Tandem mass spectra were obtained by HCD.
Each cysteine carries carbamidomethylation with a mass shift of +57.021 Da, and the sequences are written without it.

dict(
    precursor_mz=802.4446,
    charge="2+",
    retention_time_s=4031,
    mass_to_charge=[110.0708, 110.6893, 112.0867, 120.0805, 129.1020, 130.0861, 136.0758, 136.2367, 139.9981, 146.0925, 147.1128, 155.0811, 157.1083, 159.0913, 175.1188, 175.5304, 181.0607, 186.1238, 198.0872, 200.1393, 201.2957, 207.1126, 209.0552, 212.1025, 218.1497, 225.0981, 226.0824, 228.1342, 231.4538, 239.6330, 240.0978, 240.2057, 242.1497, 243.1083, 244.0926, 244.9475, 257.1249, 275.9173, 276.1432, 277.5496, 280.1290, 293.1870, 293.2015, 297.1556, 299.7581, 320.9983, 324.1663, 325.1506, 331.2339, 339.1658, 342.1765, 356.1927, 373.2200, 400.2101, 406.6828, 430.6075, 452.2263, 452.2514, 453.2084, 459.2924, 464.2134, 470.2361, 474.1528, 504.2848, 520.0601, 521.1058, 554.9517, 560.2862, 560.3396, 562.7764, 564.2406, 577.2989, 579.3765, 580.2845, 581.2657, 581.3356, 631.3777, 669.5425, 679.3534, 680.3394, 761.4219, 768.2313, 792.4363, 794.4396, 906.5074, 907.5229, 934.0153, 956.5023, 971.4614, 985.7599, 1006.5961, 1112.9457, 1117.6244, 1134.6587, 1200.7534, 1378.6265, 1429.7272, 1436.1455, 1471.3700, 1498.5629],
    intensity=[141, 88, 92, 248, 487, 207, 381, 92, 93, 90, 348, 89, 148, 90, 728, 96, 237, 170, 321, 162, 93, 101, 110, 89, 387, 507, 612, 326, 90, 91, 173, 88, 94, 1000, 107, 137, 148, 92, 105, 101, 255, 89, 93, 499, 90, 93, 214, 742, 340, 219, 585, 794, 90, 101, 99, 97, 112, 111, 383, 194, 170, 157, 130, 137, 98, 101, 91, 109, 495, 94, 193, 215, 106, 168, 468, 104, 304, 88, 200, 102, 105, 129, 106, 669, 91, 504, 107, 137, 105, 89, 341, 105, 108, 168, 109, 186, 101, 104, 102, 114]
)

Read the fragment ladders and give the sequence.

A neutral mass of 1602.875 Da follows from the precursor at m/z 802.4446 with charge 2+.

Starting from water plus a proton (19.018), the y series reads from the C-terminus:
y1 147.1128: +128.0950 = K
y2 218.1497: +71.0369 = A
y3 331.2339: +113.0842 = L/I
y 459.2924: +128.0585 = a gap consistent with Q, or A + G
y 560.3396: +101.0472 = T
y 631.3777: +71.0381 = A
y 794.4396: +163.0619 = Y
y 907.5229: +113.0833 = L/I
y 1006.5961: +99.0732 = V
y 1134.6587: +128.0626 = Q
Last y ion to MH+: 469.22 = a stretch that the mass alone does not identify

From the N-terminus, the b series, with one proton (1.007) as its origin:
b2 243.1083: +242.1010 = a gap consistent with N + Q
b3 342.1765: +99.0682 = V
b4 470.2361: +128.0596 = Q

Putting the steps together: <gap 242.1010>VQQVLYAT<gap 128.0585>LAK. This is not a full sequence. L is written for L/I.

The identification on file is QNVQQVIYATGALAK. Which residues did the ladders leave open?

- QN: calculated 242.102, observed 242.1010
- GA: calculated 128.059, observed 128.0585
Total: 1602.873 Da calculated, 1602.875 Da from the precursor.

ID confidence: high
Annotation: 147.11 -> y1; 218.15 -> y2; 331.23 -> y3; 459.29 -> y5; 560.34 -> y6; 631.38 -> y7; 794.44 -> y8; 907.52 -> y9; 1006.60 -> y10; 1134.66 -> y11; 243.11 -> b2; 342.18 -> b3; 470.24 -> b4; 129.10 -> y1-H2O; 130.09 -> y1-NH3; 200.14 -> y2-H2O; 1117.62 -> y11-NH3; 225.10 -> b2-H2O; 226.08 -> b2-NH3; 324.17 -> b3-H2O; 325.15 -> b3-NH3; 452.23 -> b4-H2O; 453.21 -> b4-NH3; 580.28 -> b5-H2O; 581.27 -> b5-NH3; 679.35 -> b6-H2O; 680.34 -> b6-NH3; 792.44 -> b7-H2O; 228.13 -> VQ internal; 242.15 -> GAL internal; 257.12 -> QQ internal; 356.19 -> VQQ internal; 504.28 -> QVIY internal; 136.08 -> Y immonium